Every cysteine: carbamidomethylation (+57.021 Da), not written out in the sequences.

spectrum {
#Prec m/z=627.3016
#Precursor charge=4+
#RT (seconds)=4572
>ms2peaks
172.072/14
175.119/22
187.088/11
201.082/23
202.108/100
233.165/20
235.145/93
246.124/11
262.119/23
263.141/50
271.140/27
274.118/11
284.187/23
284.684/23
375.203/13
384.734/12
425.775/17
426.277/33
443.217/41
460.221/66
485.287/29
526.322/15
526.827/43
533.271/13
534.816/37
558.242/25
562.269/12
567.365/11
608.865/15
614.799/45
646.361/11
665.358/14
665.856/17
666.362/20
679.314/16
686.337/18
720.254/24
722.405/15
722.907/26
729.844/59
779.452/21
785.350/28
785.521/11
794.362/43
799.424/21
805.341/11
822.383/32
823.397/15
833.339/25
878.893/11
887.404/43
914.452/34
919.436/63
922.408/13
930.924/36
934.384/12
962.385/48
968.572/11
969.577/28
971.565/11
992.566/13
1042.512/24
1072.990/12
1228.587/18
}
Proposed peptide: VYVGNLSWETEWQDLKDHMR (0.99)
Modified residues: none | Theoretical neutral mass: 2505.1747 Da | Intensity explained: 44% | Bonds covered: 16 of 19 | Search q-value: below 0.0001 | Protein's organism: Ectocarpus siliculosus | Residues whose order the peaks leave open: V1-Y2, G4-N5, H18-M19
Annotated peaks:
172.072  internal-GN
175.119  y1
235.145  a2
246.124  internal-SW-CO
263.141  b2
271.140  internal-VGN
274.118  internal-SW
443.217  y3
533.271  b5
558.242  y4
614.799  y9++
646.361  b6
679.314  y10++
686.337  y5
729.844  y11++
785.350  y12-H2O++
794.362  y12++
799.424  y6
878.893  y13-NH3++
887.404  y13++
914.452  y7
922.408  y14-NH3++
930.924  y14++
1042.512  y8
1072.990  y17++
1228.587  y9

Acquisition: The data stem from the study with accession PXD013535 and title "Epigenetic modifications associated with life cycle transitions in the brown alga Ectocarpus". Organism: Ectocarpus siliculosus. Conditions of this sample: strain: Ec32; material: histones from isolated nuclei; extract: acid-extracted histones, SDS-PAGE gel band, protease digest. Protein digestion was performed with trypsin. How were the spectra acquired? On Q Exactive HF-X, using HCD.